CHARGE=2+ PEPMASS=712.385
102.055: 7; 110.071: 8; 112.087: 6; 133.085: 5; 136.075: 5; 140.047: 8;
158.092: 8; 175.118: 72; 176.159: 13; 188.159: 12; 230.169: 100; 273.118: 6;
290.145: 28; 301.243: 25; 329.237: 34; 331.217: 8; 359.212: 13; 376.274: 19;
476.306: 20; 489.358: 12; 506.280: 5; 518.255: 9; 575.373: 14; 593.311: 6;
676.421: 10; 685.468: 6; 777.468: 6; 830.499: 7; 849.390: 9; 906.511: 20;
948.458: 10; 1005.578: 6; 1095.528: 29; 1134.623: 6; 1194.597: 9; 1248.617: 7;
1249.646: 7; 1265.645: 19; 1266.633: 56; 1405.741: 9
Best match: [+229.1629]-VFVTTEVEDR
Probability: 99%
PTMs: a TMT 6/10/11-plex tag on the N-terminus | Calculated monoisotopic mass: 1422.7557 Da | Intensity explained: 65% | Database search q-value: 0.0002 | Protein match: Calponin-homology (CH) domain-containing protein (NEMVEDRAFT_v1g239614, A7RNL3) | Taxon: Nematostella vectensis | Precursor neutral mass: 1422.755 Da | Order not fixed by the main ion series: none
Explained peaks:
102.055: imm. E
112.087: imm. R-17
158.092: y1-17
175.118: y1
230.169: tag ion
273.118: y2-17
290.145: y2
301.243: a1
329.237: b1
476.306: b2
518.255: y4
575.373: b3
676.421: b4
777.468: b5
849.390: y7
906.511: b6
948.458: y8
1005.578: b7
1095.528: y9
1134.623: b8
1249.646: b9

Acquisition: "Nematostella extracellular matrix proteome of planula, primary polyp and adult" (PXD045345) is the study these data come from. Taxonomy: Nematostella vectensis. Sample conditions: material: decellularized mesoglea (extracellular matrix). Enzymatic digestion was performed using trypsin. Spectra were acquired on Q Exactive.